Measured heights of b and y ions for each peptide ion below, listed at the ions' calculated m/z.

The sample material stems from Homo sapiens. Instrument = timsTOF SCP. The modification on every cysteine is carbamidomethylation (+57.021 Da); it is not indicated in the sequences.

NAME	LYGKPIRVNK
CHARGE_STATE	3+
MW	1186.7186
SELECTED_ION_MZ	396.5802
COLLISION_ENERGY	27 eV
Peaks
    261.156/6 <y2>
    363.735/71 <y6++>
    427.782/55 <y7++>
    456.293/63 <y8++>
    516.325/67 <y4>
    629.409/72 <y5>
    726.462/100 <y6>
    911.578/31 <y8>

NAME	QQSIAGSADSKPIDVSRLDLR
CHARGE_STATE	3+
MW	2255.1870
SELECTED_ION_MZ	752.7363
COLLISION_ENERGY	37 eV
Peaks
    257.124/33 <b2>
    288.203/78 <y2>
    344.156/31 <b3>
    403.230/24 <y3>
    429.761/68 <y7++>
    457.241/38 <b4>
    528.278/46 <b5>
    543.817/52 <y9++>
    585.299/35 <b6>
    592.343/41 <y10++>
    656.391/45 <y11++>
    699.847/25 <b14++>
    699.907/78 <y12++>
    743.368/31 <b8>
    749.381/9 <b15++>
    757.420/61 <y13++>
    759.447/21 <y6>
    792.939/45 <y14++>
    836.455/56 <y15++>
    858.395/26 <b9>
    864.966/100 <y16++>
    900.484/64 <y17++>
    957.026/64 <y18++>
    985.003/36 <b19++>
    1000.542/50 <y19++>

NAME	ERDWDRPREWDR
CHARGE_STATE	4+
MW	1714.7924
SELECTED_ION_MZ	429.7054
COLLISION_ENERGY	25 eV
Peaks
    286.151/42 <b2>
    290.146/52 <y2>
    401.178/64 <b3>
    429.696/70 <b6++>
    429.714/100 <y6++>
    476.225/39 <y3>
    587.257/49 <b4>
    605.268/32 <y4>
    620.794/52 <b9++>
    702.284/43 <b5>
    771.348/60 <b11++>

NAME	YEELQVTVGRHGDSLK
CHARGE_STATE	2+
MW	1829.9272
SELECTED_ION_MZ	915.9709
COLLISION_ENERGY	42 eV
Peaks
    293.113/96 <b2>
    347.229/85 <y3>
    422.156/48 <b3>
    519.277/63 <y5>
    663.298/100 <b5>
    762.367/31 <b6>
    812.437/68 <y7>
    863.415/34 <b7>
    869.459/32 <y8>
    1069.575/90 <y10>

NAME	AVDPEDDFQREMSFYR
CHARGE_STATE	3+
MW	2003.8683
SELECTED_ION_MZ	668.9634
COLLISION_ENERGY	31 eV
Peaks
    286.140/59 <b3>
    485.251/49 <y3>
    494.737/31 <y7++>
    558.766/37 <y8++>
    572.283/23 <y4>
    632.301/52 <y9++>
    689.814/25 <y10++>
    703.323/15 <y5>
    747.328/35 <y11++>
    811.849/75 <y12++>
    832.366/17 <y6>
    860.375/100 <y13++>
    917.889/55 <y14++>
    967.423/45 <y15++>
    1017.416/12 <b9>
    1116.526/13 <y8>

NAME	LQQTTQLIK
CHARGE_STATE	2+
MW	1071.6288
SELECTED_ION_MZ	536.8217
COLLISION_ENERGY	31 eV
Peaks
    242.150/36 <b2>
    260.197/28 <y2>
    370.208/34 <b3>
    373.281/43 <y3>
    471.256/27 <b4>
    501.340/24 <y4>
    572.304/47 <b5>
    602.387/51 <y5>
    700.362/41 <b6>
    703.435/48 <y6>
    813.446/27 <b7>
    831.493/100 <y7>
    926.531/37 <b8>
    959.552/33 <y8>